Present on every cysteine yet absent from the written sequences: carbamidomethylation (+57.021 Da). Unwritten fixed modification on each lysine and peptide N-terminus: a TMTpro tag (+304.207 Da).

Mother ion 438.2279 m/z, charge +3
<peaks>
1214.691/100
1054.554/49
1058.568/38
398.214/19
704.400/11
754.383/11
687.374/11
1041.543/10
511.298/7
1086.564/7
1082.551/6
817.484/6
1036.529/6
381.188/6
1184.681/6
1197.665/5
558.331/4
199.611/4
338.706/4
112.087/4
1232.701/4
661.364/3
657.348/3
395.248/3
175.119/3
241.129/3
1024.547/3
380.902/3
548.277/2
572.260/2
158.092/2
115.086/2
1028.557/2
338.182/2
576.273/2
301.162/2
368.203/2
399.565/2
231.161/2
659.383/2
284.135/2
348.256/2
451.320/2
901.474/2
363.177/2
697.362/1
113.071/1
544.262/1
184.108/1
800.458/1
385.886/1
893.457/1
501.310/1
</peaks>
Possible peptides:
1. RGGELPGS(+79.97)R, very high, 99%
Formula: C45[13C]7H91N16[15N]2O19P
Calculated mass: 1311.6621 Da
Intensity explained: 24%
Cleavages seen: 4 of 8
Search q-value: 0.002
Source protein: PHD finger protein 24 (Phf24, A0A8I6GMB9)
Position in protein: 36-44
Organism: Rattus norvegicus
Residues the ladder does not order: G2-E4, P6-S8
Fragment matches: {"175.119": "y1", "231.161": "b1^2", "704.400": "b4", "817.484": "b5", "158.092": "y1-NH3", "301.162": "y3-H3PO4", "398.214": "y4-H3PO4", "199.611": "y4-H3PO4^2", "511.298": "y5-H3PO4", "697.362": "y7-H3PO4", "754.383": "y8-H3PO4", "501.310": "b2-NH3", "558.331": "b3-NH3", "687.374": "b4-NH3", "800.458": "b5-NH3", "112.087": "Imm-R-NH3"}

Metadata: The sample was prepared from Rattus norvegicus. Experimental condition: material: hippocampus; time: aged (70 weeks old at start); extract: phosphopeptide enrichment; tmt mix: ethanol gavage and water gavage rats; fraction: 4. Digestion enzyme: trypsin. Spectrometer: Q Exactive HF.